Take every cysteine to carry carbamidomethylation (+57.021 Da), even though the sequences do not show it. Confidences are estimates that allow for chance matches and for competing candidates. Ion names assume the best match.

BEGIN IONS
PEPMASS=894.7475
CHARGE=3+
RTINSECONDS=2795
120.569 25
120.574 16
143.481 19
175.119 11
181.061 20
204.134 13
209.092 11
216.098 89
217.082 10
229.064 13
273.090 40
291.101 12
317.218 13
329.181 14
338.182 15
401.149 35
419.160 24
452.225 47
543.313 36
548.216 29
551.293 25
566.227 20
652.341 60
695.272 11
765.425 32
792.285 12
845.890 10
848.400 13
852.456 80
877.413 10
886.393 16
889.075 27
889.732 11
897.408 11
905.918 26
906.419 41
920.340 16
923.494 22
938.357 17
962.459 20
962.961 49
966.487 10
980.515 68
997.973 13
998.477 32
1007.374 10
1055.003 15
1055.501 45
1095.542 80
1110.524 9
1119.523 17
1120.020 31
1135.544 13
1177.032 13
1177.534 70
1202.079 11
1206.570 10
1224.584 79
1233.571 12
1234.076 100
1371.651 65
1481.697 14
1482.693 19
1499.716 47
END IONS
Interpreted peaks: 204.13 (y(2) +GK); 317.22 (y(3) +I); 543.31 (y(5) +PE); 906.42 (y(15)++); 962.96 (y(16)++ +I); 998.48 (y(17)++ +A); 1055.50 (y(18)++ +N); 1120.02 (y(19)++ +E); 1177.53 (y(20)++ +D); 1234.08 (y(21)++ +L); 216.10 (b(2) +SQ); 329.18 (b(3) +L); 1206.57 (y(10)-NH3); 897.41 (y(15)-H2O++); 1202.08 (y(21)-CH4SO++); 889.08 (parent-NH3+++)
Candidates:
#1 SQLDENAIDEQESYRN[Deamidated]M[Oxidation]VPEIGK 45%
#2 SQLDENAIDEQ[Deamidated]ESYRNM[Oxidation]VPEIGK 20%
#3 SQLDEN[Deamidated]AIDEQESYRNM[Oxidation]VPEIGK 20%
The site of the modification is ambiguous.
Protein match: Condensin complex subunit dpy-26 (dpy-26, G5EGE9) | Neutral mass: 2681.221 Da

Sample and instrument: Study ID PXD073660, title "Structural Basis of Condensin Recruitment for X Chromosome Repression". The sample is from Caenorhabditis elegans. Experimental condition: treatment: BS3 cross-linking; dose: 0.5 mM BS3; extract: in-gel trypsin digest of cross-linked bands. Cleavage enzyme: trypsin. The instrument was Orbitrap Ascend.